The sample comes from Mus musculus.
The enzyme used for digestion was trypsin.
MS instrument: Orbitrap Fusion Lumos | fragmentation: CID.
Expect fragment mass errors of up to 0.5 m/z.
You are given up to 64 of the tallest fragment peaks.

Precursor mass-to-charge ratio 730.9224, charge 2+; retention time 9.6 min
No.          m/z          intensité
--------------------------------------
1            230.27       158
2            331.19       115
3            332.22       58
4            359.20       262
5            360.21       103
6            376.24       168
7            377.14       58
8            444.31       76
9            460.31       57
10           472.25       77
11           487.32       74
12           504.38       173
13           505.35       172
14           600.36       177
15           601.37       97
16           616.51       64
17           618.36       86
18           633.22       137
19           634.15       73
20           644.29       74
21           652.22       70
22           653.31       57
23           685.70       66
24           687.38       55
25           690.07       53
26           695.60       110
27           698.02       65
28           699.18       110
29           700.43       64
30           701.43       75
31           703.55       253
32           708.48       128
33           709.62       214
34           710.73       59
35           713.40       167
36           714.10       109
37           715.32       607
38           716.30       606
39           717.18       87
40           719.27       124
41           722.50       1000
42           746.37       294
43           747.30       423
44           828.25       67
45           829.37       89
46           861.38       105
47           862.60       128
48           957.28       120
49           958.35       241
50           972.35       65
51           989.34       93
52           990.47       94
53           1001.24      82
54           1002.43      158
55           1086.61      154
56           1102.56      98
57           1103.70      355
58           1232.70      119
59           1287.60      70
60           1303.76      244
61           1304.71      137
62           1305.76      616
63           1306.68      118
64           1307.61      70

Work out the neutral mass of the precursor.
The m/z less the proton mass (1.00728), all multiplied by 2, is 1459.830 Da.

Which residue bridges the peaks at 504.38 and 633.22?
Measured gap 128.84 versus residue mass 129.04: a match to glutamate (E).

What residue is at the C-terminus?
Lysine, K.

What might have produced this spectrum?
[TMT6plex]-ELQDLEQK[TMT6plex] (confidence 0.99)

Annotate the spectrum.
331.19 [a1]; 359.20 [b1]; 376.24 [y1]; 377.14 [y1 isotope]; 444.31 [a2]; 472.25 [b2]; 487.32 [y2-NH3]; 504.38 [y2]; 600.36 [b3]; 633.22 [y3]; 634.15 [y3 isotope]; 687.38 [a4]; 715.32 [b4]; 746.37 [y4]; 861.38 [y5]; 1102.56 [y7]

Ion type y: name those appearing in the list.
y1, y2, y3, y4, y5 and y7.

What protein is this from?
Gasdermin-A3 (Gsdma3, Q5Y4Y6), residues 305 to 312.